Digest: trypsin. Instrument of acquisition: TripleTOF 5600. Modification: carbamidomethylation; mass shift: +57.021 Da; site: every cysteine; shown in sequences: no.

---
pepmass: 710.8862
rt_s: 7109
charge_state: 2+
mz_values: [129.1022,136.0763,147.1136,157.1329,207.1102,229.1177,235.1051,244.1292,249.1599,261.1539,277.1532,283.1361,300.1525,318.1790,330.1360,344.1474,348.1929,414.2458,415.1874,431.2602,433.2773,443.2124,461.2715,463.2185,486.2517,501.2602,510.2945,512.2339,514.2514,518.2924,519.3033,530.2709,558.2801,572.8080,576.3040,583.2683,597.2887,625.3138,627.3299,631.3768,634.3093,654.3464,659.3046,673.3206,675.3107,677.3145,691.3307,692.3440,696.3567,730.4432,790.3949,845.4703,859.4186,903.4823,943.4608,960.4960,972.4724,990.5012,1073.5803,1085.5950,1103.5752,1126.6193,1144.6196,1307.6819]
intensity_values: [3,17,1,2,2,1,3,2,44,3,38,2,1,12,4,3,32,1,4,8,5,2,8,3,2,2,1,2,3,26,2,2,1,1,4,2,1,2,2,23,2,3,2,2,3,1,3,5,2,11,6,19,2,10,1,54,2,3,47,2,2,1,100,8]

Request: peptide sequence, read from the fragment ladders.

The neutral mass is 1419.758 Da for the 2+ precursor at m/z 710.8862.

y ions read from the C-terminal end; the starting point is water plus a proton (19.018):
y1 147.1136: +128.0958 = K
y2 261.1539: +114.0403 = N
y3 318.1790: +57.0251 = G
y4 431.2602: +113.0812 = L/I
y5 518.2924: +87.0322 = S
y6 631.3768: +113.0844 = L/I
y7 730.4432: +99.0664 = V
y8 845.4703: +115.0271 = D
y9 960.4960: +115.0257 = D
y10 1073.5803: +113.0843 = L/I
y11 1144.6196: +71.0393 = A
y12 1307.6819: +163.0623 = Y
Remainder from the last y ion to MH+: 113.08 = L/I

b-ion series, N-terminus onward, starting at 1.007 (a proton):
b2 277.1532: +276.1459 = a gap (could be L/I + Y, in either order)
b3 348.1929: +71.0397 = A
b4 461.2715: +113.0786 = L/I
b5 576.3040: +115.0325 = D
b6 691.3307: +115.0267 = D
b7 790.3949: +99.0642 = V
b8 903.4823: +113.0874 = L/I
b9 990.5012: +87.0189 = S

The matching peptide is LYALDDVLSLGNK; 1419.761 Da is its calculated mass. The masses do not tell L from I, so that choice is not read from the ladders.

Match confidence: 0.99
Annotated peaks:
ion	m/z
y11	1144.6196
y9	960.4960
y10	1073.5803
a2	249.1599
b2	277.1532
b3	348.1929
y5	518.2924
y6	631.3768
y8	845.4703
Y immonium	136.0763
y3	318.1790
y7	730.4432
b8	903.4823
y12	1307.6819
y4	431.2602
b4	461.2715
b7	790.3949
a4	433.2773
b5	576.3040
y2	261.1539
LDD internal	344.1474
y12++	654.3464
b6	691.3307
YA internal	235.1051
YALD internal	463.2185
b9	990.5012
y1-H2O	129.1022
b6-H2O	673.3206
y5-NH3	501.2602
b10-H2O	1085.5950
LDDV internal	443.2124
YA-CO internal	207.1102
y2-NH3	244.1292
y11-H2O	1126.6193
y9-NH3	943.4608
y11++	572.8080
ALD internal	300.1525
y1	147.1136
LD internal	229.1177